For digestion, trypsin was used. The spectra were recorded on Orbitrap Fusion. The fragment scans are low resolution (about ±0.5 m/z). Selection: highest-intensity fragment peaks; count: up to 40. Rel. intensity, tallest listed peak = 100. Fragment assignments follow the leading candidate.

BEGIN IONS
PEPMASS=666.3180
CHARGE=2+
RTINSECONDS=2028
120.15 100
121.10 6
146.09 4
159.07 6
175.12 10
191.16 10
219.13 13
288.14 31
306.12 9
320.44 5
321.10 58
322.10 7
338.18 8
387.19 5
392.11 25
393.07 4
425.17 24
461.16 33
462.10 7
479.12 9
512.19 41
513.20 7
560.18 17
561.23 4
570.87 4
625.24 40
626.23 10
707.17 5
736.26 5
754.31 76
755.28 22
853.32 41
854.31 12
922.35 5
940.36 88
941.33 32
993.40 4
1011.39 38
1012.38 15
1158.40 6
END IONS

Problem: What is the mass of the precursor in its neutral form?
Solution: By the relation M = (m/z − 1.00728) × 2, M is 1330.621 Da.

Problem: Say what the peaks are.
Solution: {"y1": 175.12, "y2": 338.18, "y3": 425.17, "y4": 512.19, "y5": 625.24, "y6": 754.31, "y7": 853.32, "y8": 940.36, "y9": 1011.39, "y10": 1158.40, "b2": 321.10, "b3": 392.11, "b4": 479.12, "b6": 707.17, "y6-H2O": 736.26, "y8-H2O": 922.35, "y9-H2O": 993.40, "y10-H2O 2+": 570.87, "b4-H2O": 461.16, "b5-H2O": 560.18, "a1": 146.09, "F immonium": 120.15, "b3 13C": 393.07, "b4-H2O 13C": 462.10, "y4 13C": 513.20, "y5 13C": 626.23, "y6 13C": 755.28, "y7 13C": 854.31, "y8 13C": 941.33, "y9 13C": 1012.38}

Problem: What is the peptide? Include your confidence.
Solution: (ac)-MFASVELSSYR 0.99

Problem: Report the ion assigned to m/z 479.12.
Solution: Peak m/z 479.12 -> b4: the first 4 residues (MFAS), charge 1+.

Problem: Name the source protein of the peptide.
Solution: Nuclear cap-binding protein subunit 2 (Cbp20, Q9V3L6, Drosophila melanogaster), residues 1 to 11.

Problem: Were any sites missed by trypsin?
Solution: The peptide contains none.

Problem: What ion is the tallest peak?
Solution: The peak at m/z 120.15 comes from F immonium, that is, the immonium ion of phenylalanine.